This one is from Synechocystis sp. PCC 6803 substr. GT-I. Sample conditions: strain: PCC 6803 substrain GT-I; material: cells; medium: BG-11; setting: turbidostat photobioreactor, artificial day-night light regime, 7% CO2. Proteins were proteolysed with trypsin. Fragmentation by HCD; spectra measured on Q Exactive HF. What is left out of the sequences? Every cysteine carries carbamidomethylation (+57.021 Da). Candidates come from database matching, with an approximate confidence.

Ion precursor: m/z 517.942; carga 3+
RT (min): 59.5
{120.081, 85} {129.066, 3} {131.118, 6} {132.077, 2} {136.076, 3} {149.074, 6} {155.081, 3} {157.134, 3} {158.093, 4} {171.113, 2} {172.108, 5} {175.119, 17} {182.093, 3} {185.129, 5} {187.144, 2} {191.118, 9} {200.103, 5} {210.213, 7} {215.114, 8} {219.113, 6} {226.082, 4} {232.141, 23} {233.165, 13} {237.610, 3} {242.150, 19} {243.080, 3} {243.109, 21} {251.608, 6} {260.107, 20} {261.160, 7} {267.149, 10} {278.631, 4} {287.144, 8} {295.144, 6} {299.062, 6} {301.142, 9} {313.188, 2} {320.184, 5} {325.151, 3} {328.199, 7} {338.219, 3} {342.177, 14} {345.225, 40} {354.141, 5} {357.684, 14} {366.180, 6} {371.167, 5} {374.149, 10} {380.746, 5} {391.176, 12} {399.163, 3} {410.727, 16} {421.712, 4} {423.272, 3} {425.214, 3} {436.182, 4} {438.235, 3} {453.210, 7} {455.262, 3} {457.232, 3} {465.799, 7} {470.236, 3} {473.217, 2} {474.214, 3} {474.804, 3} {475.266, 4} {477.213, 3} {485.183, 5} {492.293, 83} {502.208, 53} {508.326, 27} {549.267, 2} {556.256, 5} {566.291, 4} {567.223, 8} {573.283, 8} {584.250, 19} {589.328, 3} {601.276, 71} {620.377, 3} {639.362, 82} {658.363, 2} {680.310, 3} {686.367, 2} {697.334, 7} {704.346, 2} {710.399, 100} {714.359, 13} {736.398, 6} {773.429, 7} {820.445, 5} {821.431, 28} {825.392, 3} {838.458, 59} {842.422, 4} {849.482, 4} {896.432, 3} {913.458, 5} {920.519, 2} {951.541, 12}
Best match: MQNQVLQAFFLGR
P(correct): 99%
Mods: none
Matched intensity: 78%
Bond coverage: 11 of 12
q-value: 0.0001
Source protein: Thylakoid protein sll1769 (sll1769, P73628)
Organism: Synechocystis sp.
Precursor neutral mass: 1550.804 Da
Ions assigned:
120.08 Imm-F
158.09 y1-NH3
171.11 int LG
172.11 int QA-CO
175.12 y1
191.12 int AF-CO
200.10 int QA
215.11 y2-NH3
219.11 int AF
232.14 y2
233.17 int FL-CO
242.15 int LQ
243.08 b2-NH3
243.11 int QN
260.11 b2
261.16 int FL
267.15 int FF-CO
295.14 int FF
313.19 int LQA
320.18 y5++
328.20 y3-NH3
342.18 int NQV
345.23 y3
366.18 int AFF
371.17 int QNQ
374.15 b3
455.26 int NQVL
470.24 int QNQV
474.21 a4
475.27 y4-NH3
485.18 b4-NH3
492.29 y4
502.21 b4
573.28 a5
584.25 b5-NH3
601.28 b5
639.36 y5
686.37 a6
697.33 b6-NH3
710.40 y6
714.36 b6
821.43 y7-NH3
825.39 b7-NH3
838.46 y7
842.42 b7
896.43 b8-NH3
913.46 b8
951.54 y8